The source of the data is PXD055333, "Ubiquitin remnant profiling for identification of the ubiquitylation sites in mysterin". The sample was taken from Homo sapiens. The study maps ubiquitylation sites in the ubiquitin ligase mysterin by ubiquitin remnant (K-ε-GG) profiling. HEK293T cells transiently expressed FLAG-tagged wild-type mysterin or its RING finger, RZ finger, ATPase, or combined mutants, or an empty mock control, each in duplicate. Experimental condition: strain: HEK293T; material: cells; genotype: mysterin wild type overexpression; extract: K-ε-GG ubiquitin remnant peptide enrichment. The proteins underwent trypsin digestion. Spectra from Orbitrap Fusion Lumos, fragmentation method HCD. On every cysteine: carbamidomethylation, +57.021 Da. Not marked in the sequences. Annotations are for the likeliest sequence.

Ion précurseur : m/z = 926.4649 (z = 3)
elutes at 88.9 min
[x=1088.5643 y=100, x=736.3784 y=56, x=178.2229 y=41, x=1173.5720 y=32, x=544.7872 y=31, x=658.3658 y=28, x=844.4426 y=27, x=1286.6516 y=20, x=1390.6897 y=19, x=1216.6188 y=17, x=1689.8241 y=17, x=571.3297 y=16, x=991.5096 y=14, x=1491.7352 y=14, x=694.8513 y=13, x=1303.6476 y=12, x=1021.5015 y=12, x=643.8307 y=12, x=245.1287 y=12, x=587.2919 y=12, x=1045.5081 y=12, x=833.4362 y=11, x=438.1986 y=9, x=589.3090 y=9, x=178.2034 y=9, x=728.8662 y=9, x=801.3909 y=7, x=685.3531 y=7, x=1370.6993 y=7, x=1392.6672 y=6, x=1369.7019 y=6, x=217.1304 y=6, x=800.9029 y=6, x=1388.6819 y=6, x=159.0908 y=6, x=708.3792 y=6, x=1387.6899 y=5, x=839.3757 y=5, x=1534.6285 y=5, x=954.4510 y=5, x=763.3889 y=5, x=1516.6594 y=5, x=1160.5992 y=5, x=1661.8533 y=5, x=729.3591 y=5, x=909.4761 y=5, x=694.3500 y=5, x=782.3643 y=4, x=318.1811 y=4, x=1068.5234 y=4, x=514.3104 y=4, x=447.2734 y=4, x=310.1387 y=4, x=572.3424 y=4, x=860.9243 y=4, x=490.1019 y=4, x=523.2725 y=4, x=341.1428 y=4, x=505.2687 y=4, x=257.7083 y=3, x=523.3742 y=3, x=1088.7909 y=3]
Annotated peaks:
* 159.0908 = imm(W)
* 245.1287 = internal FP
* 310.1387 = internal PPD
* 341.1428 = internal PDQ
* 438.1986 = internal PPDQ
* 514.3104 = y(3)
* 544.7872 = y(8)^2
* 571.3297 = y(4)
* 587.2919 = b(10)^2
* 589.3090 = b(5)
* 643.8307 = b(11)^2
* 658.3658 = y(5)
* 685.3531 = b(12)-H2O^2
* 694.3500 = b(12)^2
* 708.3792 = a(6)
* 728.8662 = b(13)-H2O^2
* 729.3591 = b(13)-NH3^2
* 736.3784 = b(6)
* 800.9029 = b(15)-H2O^2
* 801.3909 = b(15)-NH3^2
* 833.4362 = b(7)
* 844.4426 = y(6)
* 991.5096 = y(7)
* 1021.5015 = y(18)^2
* 1045.5081 = b(9)
* 1088.5643 = y(8)
* 1173.5720 = b(10)
* 1216.6188 = y(10)
* 1286.6516 = b(11)
* 1303.6476 = y(11)
* 1369.7019 = b(12)-H2O
* 1370.6993 = b(12)-H2O iso1
* 1387.6899 = b(12)
* 1388.6819 = b(12) iso1
* 1390.6897 = y(12)
* 1491.7352 = y(13)
* 1689.8241 = b(16)
Match: [Gln->pyro-Glu]-QLLHNFPPDQLTSSGAPFWSGPK[GG]R, 0.99
Mods: cyclisation to pyroglutamate on the N-terminus and a diglycine remnant of ubiquitin on K23 | Formula: C127H185N35O36 | Bond coverage: 15 of 23 | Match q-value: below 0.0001 | Organism: Homo sapiens | Measured neutral mass: 2776.373 Da | Stretches of unproven order: Q1-N5, P8-D9, G15-A16, P22-R24